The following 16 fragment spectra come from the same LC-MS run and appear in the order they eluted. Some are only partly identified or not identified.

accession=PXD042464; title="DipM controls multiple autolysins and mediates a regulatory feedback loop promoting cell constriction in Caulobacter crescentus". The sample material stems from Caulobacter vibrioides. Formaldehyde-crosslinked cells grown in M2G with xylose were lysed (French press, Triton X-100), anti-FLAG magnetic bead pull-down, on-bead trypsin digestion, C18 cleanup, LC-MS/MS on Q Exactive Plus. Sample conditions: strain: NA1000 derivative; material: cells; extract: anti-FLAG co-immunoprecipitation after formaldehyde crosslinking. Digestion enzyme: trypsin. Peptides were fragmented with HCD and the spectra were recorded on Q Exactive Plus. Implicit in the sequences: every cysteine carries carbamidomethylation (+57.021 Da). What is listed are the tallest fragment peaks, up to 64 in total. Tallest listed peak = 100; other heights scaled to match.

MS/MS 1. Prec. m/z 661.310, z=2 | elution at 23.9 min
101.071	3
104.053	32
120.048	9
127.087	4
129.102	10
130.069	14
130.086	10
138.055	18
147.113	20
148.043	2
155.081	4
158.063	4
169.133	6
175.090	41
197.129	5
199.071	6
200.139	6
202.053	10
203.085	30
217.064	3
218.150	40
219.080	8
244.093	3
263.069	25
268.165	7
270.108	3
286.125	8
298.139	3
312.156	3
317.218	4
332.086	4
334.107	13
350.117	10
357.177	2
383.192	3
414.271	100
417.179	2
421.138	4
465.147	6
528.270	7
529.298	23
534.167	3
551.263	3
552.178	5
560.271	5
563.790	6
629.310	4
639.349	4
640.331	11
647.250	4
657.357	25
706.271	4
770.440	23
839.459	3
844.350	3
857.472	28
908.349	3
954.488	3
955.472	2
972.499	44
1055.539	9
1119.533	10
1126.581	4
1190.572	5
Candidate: MAM[Oxidation]DSLQDPVAK (0.99)
Elemental formula: C54H92N14O20S2; Precursor neutral mass: 1320.605 Da; Order not shown by the fragments: none
Peak labels: 147.113 is y1 | 218.150 is y2 | 317.218 is y3 | 414.271 is y4 | 529.298 is y5 | 657.357 is y6 | 770.440 is y7 | 857.472 is y8 | 972.499 is y9 | 1119.533 is y10 | 560.271 is y10(2+) | 1190.572 is y11 | 203.085 is b2 | 350.117 is b3 | 465.147 is b4 | 552.178 is b5 | 908.349 is b8 | 129.102 is y1-H2O | 130.086 is y1-NH3 | 200.139 is y2-H2O | 639.349 is y6-H2O | 640.331 is y6-NH3 | 839.459 is y8-H2O | 954.488 is y9-H2O | 955.472 is y9-NH3 | 1055.539 is y10-CH4SO | 528.270 is y10-CH4SO(2+) | 551.263 is y10-H2O(2+) | 1126.581 is y11-CH4SO | 534.167 is b5-H2O | 647.250 is b6-H2O | 844.350 is b8-CH4SO | 175.090 is a2 | 629.310 is p-CH4SO(2+) | 169.133 is int(PV-CO) | 197.129 is int(PV) | 219.080 is int(AM[Oxidation]) | 244.093 is int(QD) | 263.069 is int(M[Oxidation]D) | 268.165 is int(PVA) | 312.156 is int(DPV) | 334.107 is int(AM[Oxidation]D) | 357.177 is int(LQD) | 383.192 is int(DPVA) | 421.138 is int(AM[Oxidation]DS) | 101.071 is imm Q | 104.053 is imm M

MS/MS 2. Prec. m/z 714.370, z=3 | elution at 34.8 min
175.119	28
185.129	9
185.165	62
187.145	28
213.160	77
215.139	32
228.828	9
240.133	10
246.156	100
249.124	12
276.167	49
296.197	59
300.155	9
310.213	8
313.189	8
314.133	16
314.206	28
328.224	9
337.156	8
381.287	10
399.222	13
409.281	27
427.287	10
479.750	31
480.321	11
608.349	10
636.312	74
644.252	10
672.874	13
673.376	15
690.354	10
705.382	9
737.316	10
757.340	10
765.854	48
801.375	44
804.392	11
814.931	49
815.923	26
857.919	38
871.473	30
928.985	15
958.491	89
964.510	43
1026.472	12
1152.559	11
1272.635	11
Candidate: VLTIIAGSDPTDPATKEADAR (0.90)
Elemental formula: C91H153N25O34; Precursor neutral mass: 2140.088 Da; Order not shown by the fragments: V1-L2, G7-D9, P10-D12, P13-D19
Peak labels: 175.119 is y1 | 246.156 is y2 | 958.491 is y9 | 479.750 is y9(2+) | 636.312 is y12(2+) | 765.854 is y15(2+) | 801.375 is y16(2+) | 857.919 is y17(2+) | 213.160 is b2 | 314.206 is b3 | 427.287 is b4 | 757.340 is y15-NH3(2+) | 296.197 is b3-H2O | 409.281 is b4-H2O | 185.165 is a2 | 185.129 is int(IA) | 187.145 is int(LT-CO) | 215.139 is int(LT) | 310.213 is int(LTI-H2O) | 314.133 is int(DPT) | 328.224 is int(LTI)

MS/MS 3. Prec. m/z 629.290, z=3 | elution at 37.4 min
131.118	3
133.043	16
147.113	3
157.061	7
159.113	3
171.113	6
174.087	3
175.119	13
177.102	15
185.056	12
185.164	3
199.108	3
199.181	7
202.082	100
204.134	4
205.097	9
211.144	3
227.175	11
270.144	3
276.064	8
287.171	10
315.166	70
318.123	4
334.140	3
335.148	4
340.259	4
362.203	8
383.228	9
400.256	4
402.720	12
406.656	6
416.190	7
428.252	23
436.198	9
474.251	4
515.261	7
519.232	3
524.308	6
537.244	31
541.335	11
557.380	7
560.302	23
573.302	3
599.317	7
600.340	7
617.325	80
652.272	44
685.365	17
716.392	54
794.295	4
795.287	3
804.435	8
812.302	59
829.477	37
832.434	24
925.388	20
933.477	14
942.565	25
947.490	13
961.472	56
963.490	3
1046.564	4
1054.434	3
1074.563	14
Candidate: GSDRVIGFELCDTTCR (0.99)
Elemental formula: C76H124N24O28S2; Precursor neutral mass: 1884.848 Da; Order not shown by the fragments: G1-R4, I6-G7
Peak labels: 175.119 is y1 | 335.148 is y2 | 436.198 is y3 | 537.244 is y4 | 652.272 is y5 | 812.302 is y6 | 406.656 is y6(2+) | 925.388 is y7 | 1054.434 is y8 | 416.190 is b4 | 515.261 is b5 | 685.365 is b7 | 832.434 is b8 | 961.472 is b9 | 1074.563 is b10 | 318.123 is y2-NH3 | 519.232 is y4-H2O | 794.295 is y6-H2O | 795.287 is y6-NH3 | 804.435 is a8 | 933.477 is a9 | 1046.564 is a10 | 334.140 is int(GFE) | 133.043 is imm C(cam)
Apparently also in the isolation window: SNILLVGPTGTGK [z=2] - 147.113 is y1 | 202.082 is b2 | 204.134 is y2 | 315.166 is b3 | 362.203 is y4 | 428.252 is b4 | 541.335 is b5 | 560.302 is y6 | 617.325 is y7 | 716.392 is y8 | 829.477 is y9 | 942.565 is y10

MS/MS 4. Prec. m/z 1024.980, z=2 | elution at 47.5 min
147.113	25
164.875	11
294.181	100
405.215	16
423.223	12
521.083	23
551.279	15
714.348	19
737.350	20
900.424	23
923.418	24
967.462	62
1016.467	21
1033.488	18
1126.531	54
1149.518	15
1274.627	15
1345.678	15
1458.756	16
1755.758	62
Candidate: DLAGSNRWPEWGEGAEFK (0.99)
Elemental formula: C92H129N25O29; Precursor neutral mass: 2047.945 Da; Order not shown by the fragments: L2-R7, P9-E10, G12-E13, G14-A15
Peak labels: 147.113 is y1 | 294.181 is y2 | 423.223 is y3 | 551.279 is y5 | 737.350 is y7 | 923.418 is y8 | 1149.518 is y10 | 967.462 is y17(2+) | 714.348 is b7 | 900.424 is b8 | 1126.531 is b10 | 1755.758 is b16 | 405.215 is y3-H2O | 1016.467 is p-NH3(2+)

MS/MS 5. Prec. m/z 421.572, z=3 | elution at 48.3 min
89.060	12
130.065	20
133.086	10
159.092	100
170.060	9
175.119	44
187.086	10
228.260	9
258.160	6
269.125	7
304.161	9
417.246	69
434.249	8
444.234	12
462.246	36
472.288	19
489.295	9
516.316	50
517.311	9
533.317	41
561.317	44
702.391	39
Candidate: RGFTVWVLER (0.99)
Elemental formula: C59H91N17O14; Precursor neutral mass: 1261.694 Da; Order not shown by the fragments: R1-T4
Peak labels: 175.119 is y1 | 304.161 is y2 | 417.246 is y3 | 516.316 is y4 | 702.391 is y5 | 462.246 is b4 | 561.317 is b5 | 444.234 is b4-H2O | 434.249 is a4 | 533.317 is a5 | 159.092 is imm W

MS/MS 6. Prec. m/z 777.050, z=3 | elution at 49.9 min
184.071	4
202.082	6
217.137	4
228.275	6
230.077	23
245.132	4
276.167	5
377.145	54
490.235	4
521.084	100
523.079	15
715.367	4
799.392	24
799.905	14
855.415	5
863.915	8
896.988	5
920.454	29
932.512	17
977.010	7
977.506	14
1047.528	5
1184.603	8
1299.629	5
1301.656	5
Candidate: NDFILEGGALDHDGNGTILTTR (0.90)
Elemental formula: C99H157N29O36; Precursor neutral mass: 2328.128 Da; Order not shown by the fragments: N1-D2, G7-L10, G14-T20, T21-R22
Peak labels: 276.167 is y2 | 932.512 is y9 | 1047.528 is y10 | 1184.603 is y11 | 1299.629 is y12 | 799.392 is y16(2+) | 863.915 is y17(2+) | 920.454 is y18(2+) | 977.010 is y19(2+) | 230.077 is b2 | 377.145 is b3 | 490.235 is b4 | 855.415 is y17-NH3(2+) | 202.082 is a2 | 977.506 is y19(2+) M+1

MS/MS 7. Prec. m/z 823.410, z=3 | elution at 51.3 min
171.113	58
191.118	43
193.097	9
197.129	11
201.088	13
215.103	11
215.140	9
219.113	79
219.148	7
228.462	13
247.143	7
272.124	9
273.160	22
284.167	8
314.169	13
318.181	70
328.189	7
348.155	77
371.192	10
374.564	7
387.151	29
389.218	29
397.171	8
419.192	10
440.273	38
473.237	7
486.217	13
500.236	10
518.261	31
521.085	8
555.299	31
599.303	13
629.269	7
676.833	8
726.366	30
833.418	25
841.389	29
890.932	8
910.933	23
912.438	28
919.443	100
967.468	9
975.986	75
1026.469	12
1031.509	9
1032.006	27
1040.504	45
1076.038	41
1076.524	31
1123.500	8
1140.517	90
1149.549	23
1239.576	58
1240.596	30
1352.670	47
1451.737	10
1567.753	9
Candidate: AVFAEIGDVDVLVNNAGNDDRHK (0.99)
Elemental formula: C105H166N32O37; Precursor neutral mass: 2467.208 Da; Order not shown by the fragments: A1-V2, V9-D10, G17-D19, H22-K23
Peak labels: 284.167 is y2 | 440.273 is y3 | 555.299 is y4 | 841.389 is y7 | 912.438 is y8 | 1026.469 is y9 | 1140.517 is y10 | 1239.576 is y11 | 1352.670 is y12 | 676.833 is y12(2+) | 1451.737 is y13 | 726.366 is y13(2+) | 833.418 is y15(2+) | 890.932 is y16(2+) | 919.443 is y17(2+) | 975.986 is y18(2+) | 1040.504 is y19(2+) | 1076.038 is y20(2+) | 1149.549 is y21(2+) | 171.113 is b2 | 318.181 is b3 | 389.218 is b4 | 518.261 is b5 | 1123.500 is y10-NH3 | 910.933 is y17-NH3(2+) | 967.468 is y18-NH3(2+) | 1031.509 is y19-H2O(2+) | 191.118 is int(FA-CO) | 201.088 is int(AE) | 215.103 is int(DV) | 219.113 is int(FA) | 219.148 is int(VF-CO) | 247.143 is int(VF) | 272.124 is int(GDV) | 314.169 is int(AEI) | 328.189 is int(DVL) | 348.155 is int(FAE) | 371.192 is int(AEIG) | 387.151 is int(GDVD)

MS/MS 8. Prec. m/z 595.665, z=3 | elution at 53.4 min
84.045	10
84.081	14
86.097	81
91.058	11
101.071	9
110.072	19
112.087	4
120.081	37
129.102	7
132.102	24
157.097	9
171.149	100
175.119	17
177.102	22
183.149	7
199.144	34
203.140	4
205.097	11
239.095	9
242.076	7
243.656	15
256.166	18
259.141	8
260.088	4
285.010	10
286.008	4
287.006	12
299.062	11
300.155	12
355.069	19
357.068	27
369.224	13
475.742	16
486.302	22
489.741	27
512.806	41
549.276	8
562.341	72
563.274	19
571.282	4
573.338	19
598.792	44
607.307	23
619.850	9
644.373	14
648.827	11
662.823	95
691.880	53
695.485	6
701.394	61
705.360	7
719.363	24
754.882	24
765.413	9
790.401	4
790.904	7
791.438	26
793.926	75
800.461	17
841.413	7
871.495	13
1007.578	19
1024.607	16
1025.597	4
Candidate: VVGFGSDVPAFLARPPR (0.99)
Elemental formula: C83H129N23O21; Precursor neutral mass: 1783.973 Da; Order not shown by the fragments: G5-S6, P9-R14
Peak labels: 175.119 is y1 | 369.224 is y3 | 1024.607 is y9 | 512.806 is y9(2+) | 562.341 is y10(2+) | 619.850 is y11(2+) | 691.880 is y13(2+) | 765.413 is y14(2+) | 793.926 is y15(2+) | 199.144 is b2 | 256.166 is b3 | 1007.578 is y9-NH3 | 171.149 is a2 | 129.102 is int(VG-CO) | 157.097 is int(VG) | 177.102 is int(GF-CO) | 205.097 is int(GF) | 242.076 is int(GSD-H2O) | 260.088 is int(GSD) | 86.097 is imm L/I | 112.087 is imm R-NH3 | 120.081 is imm F
Apparently also in the isolation window: LRDADAAAGHFAQIAAVGASPITR [z=4] - 486.302 is y4 | 571.282 is b5 | 573.338 is y5 | 644.373 is y6 | 701.394 is y7 | 800.461 is y8 | 841.413 is b9 | 871.495 is y9

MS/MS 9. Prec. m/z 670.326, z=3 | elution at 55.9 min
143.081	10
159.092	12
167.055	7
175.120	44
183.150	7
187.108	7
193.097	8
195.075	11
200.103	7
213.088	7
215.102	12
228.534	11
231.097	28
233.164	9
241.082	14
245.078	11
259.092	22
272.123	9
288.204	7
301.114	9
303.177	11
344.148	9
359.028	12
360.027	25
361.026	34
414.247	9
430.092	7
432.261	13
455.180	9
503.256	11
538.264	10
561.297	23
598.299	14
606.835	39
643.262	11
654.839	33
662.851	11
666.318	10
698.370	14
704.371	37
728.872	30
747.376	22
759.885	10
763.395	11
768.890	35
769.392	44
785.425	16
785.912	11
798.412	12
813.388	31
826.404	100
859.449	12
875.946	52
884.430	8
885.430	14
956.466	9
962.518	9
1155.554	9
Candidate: EEVDEVIREYWETGVR (0.99)
Elemental formula: C88H133N23O31; Precursor neutral mass: 2007.956 Da; Order not shown by the fragments: R8-Y10, T13-V15
Peak labels: 175.120 is y1 | 432.261 is y4 | 561.297 is y5 | 747.376 is y6 | 598.299 is y9(2+) | 654.839 is y10(2+) | 704.371 is y11(2+) | 768.890 is y12(2+) | 826.404 is y13(2+) | 875.946 is y14(2+) | 259.092 is b2 | 414.247 is y4-H2O | 759.885 is y12-H2O(2+) | 241.082 is b2-H2O | 455.180 is b4-H2O | 231.097 is a2 | 187.108 is int(VD-CO) | 215.102 is int(VD) | 245.078 is int(DE) | 344.148 is int(EVD) | 159.092 is imm W | 769.392 is y12(2+) M+1

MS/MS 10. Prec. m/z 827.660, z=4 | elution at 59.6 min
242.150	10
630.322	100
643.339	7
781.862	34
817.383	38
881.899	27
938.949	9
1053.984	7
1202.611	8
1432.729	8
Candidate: AVALLTDKGADFTEIEAGMDPALRQEMMQR (0.60)
Precursor neutral mass: 3306.611 Da
Peak labels: 630.322 is y10(2+) | 781.862 is y13(2+) | 817.383 is y14(2+) | 881.899 is y15(2+) | 242.150 is b3 | 1432.729 is b14 | 643.339 is b13-H2O(2+)

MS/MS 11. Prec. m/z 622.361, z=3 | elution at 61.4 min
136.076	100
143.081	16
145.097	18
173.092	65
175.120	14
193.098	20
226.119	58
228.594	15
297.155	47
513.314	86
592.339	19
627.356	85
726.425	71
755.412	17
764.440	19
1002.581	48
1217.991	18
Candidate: TAVPQAPVVYLVNPGLAR (0.90)
Elemental formula: C86H141N23O23; Precursor neutral mass: 1864.061 Da; Order not shown by the fragments: T1-A2, V3-V8, Y10-L11, P14-A17
Peak labels: 175.120 is y1 | 513.314 is y5 | 627.356 is y6 | 726.425 is y7 | 1002.581 is y9 | 173.092 is b2 | 764.440 is b8 | 592.339 is y11-NH3(2+) | 145.097 is a2 | 226.119 is int(PQ) | 297.155 is int(PQA) | 136.076 is imm Y

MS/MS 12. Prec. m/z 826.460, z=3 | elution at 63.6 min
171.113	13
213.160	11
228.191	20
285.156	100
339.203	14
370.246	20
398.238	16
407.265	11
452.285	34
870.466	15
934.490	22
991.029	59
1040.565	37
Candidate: LGNLVLEVNGLEKEYGDKVLFK (0.90)
Elemental formula: C114H185N27O34; Precursor neutral mass: 2476.358 Da; Order not shown by the fragments: L1-G2, E7-V19, L20-K22
Peak labels: 407.265 is y3 | 934.490 is y16(2+) | 991.029 is y17(2+) | 1040.565 is y18(2+) | 171.113 is b2 | 285.156 is b3 | 398.238 is b4 | 370.246 is a4 | 213.160 is int(LV)

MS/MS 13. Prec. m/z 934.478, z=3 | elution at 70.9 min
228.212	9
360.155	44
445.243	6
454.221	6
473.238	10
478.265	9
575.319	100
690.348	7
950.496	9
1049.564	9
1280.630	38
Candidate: DATDLGPRPASAGAPFDIVFLDPPYAK (0.60)
Precursor neutral mass: 2800.412 Da
Peak labels: 478.265 is y4 | 575.319 is y5 | 690.348 is y6 | 950.496 is y8 | 1049.564 is y9 | 1280.630 is b14 | 360.155 is int(PFD) | 473.238 is int(PFDI)

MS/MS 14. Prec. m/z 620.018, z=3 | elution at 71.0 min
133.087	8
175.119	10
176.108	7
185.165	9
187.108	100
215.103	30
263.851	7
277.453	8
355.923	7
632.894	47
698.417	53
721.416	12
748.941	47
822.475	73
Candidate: DVFTMGARPIALLNALR (0.90)
Elemental formula: C83H140N24O22S; Precursor neutral mass: 1857.032 Da; Order not shown by the fragments: D1-V2, G6-L16
Peak labels: 175.119 is y1 | 632.894 is y12(2+) | 698.417 is y13(2+) | 748.941 is y14(2+) | 822.475 is y15(2+) | 215.103 is b2 | 187.108 is a2

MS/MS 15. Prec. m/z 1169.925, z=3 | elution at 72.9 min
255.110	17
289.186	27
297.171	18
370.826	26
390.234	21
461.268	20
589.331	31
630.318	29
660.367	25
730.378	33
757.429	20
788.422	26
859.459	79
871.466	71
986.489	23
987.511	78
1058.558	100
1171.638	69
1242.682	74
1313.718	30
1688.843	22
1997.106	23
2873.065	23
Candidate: AGQPLYQIDPATYQAAYNSAAAALAQAQAQATAAK (0.90)
Elemental formula: C154H239N43O51; Precursor neutral mass: 3506.753 Da; Order not shown by the fragments: A1-Y6, Q7-I8, P10-A16, Y17-A21, A33-K35
Peak labels: 289.186 is y3 | 390.234 is y4 | 461.268 is y5 | 589.331 is y6 | 660.367 is y7 | 788.422 is y8 | 859.459 is y9 | 987.511 is y10 | 1058.558 is y11 | 1171.638 is y12 | 1242.682 is y13 | 1313.718 is y14 | 630.318 is b6 | 871.466 is b8 | 986.489 is b9 | 1688.843 is b16 | 730.378 is int(PLYQID)

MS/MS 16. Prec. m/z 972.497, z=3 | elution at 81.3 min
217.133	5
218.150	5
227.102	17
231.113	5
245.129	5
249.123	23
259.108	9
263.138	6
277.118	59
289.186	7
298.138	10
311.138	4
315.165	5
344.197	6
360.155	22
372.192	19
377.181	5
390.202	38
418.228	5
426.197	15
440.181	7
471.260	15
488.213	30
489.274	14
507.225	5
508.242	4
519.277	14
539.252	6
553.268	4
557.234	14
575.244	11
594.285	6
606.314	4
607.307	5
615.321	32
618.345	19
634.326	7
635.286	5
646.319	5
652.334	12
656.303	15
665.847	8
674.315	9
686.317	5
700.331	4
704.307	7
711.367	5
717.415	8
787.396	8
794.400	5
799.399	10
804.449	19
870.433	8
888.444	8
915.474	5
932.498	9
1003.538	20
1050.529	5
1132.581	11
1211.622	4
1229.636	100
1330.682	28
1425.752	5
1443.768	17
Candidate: EFIVYFPFDQSVLTPEAQSVVTEAAK (0.99)
Elemental formula: C136H203N29O42; Precursor neutral mass: 2914.469 Da; Order not shown by the fragments: E1-F2, P7-V12, A25-K26
Peak labels: 218.150 is y2 | 289.186 is y3 | 418.228 is y4 | 519.277 is y5 | 618.345 is y6 | 717.415 is y7 | 804.449 is y8 | 932.498 is y9 | 1003.538 is y10 | 1132.581 is y11 | 1229.636 is y12 | 615.321 is y12(2+) | 1330.682 is y13 | 665.847 is y13(2+) | 1443.768 is y14 | 277.118 is b2 | 390.202 is b3 | 489.274 is b4 | 652.334 is b5 | 799.399 is b6 | 915.474 is y9-NH3 | 1211.622 is y12-H2O | 606.314 is y12-H2O(2+) | 1425.752 is y14-H2O | 1050.529 is y20-NH3(2+) | 259.108 is b2-H2O | 372.192 is b3-H2O | 471.260 is b4-H2O | 634.326 is b5-H2O | 249.123 is a2 | 217.133 is int(FP-CO) | 227.102 is int(PE) | 245.129 is int(FP) | 263.138 is int(VY) | 298.138 is int(PEA) | 311.138 is int(YF) | 315.165 is int(QSV) | 360.155 is int(PFD) | 426.197 is int(PEAQ) | 488.213 is int(PFDQ) | 507.225 is int(FPFD) | 575.244 is int(PFDQS) | 674.315 is int(PFDQSV)